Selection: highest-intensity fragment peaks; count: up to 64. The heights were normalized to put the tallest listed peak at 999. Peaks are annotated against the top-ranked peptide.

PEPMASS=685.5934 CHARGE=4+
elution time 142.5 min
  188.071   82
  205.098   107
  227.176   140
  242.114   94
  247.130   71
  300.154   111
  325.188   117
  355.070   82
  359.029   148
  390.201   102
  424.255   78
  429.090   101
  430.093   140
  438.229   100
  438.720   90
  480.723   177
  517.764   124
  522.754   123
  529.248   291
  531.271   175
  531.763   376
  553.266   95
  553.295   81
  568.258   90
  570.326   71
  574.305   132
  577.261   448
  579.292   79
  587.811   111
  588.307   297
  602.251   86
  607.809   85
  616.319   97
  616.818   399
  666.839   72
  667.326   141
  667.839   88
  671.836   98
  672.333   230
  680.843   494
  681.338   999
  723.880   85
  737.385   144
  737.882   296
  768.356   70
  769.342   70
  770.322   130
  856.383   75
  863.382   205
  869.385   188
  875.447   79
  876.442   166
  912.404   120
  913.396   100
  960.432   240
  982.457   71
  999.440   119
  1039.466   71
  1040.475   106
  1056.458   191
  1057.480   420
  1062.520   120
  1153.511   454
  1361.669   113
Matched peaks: y_3 390.201, y_4 553.266, y_6 768.356, y_8 912.404, y_9 999.440, y_10 1056.458, y_11 1153.511, y_11(2+) 577.261, b_8 875.447, b_8(2+) 438.229, b_9(2+) 531.271, b_10(2+) 587.811, b_11(2+) 616.319, b_12(2+) 680.843, b_13(2+) 737.385, y_11-H2O(2+) 568.258, y_13-H2O 1361.669, b_9-NH3(2+) 522.754, b_10-NH3(2+) 579.292, b_11-NH3(2+) 607.809, b_12-H2O(2+) 671.836, b_12-NH3(2+) 672.333, precursor-NH3(4+) 681.338, internal IL 227.176, internal PGS 242.114, internal GLE 300.154
Hits:
- QRPGHGLEWIGEILPGSGSTNYNEK (confident)
Theoretical neutral mass: 2738.3412 Da | Mass error: +1.2 ppm | Explained intensity: 47% | Cleavages seen: 13 of 24 | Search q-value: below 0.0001 | Order not fixed by the main ion series: Q1-E8, G18-S19, T20-N21, N23-K25

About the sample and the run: The enzyme used for digestion was trypsin. Instrument = Q Exactive HF; fragmentation = HCD.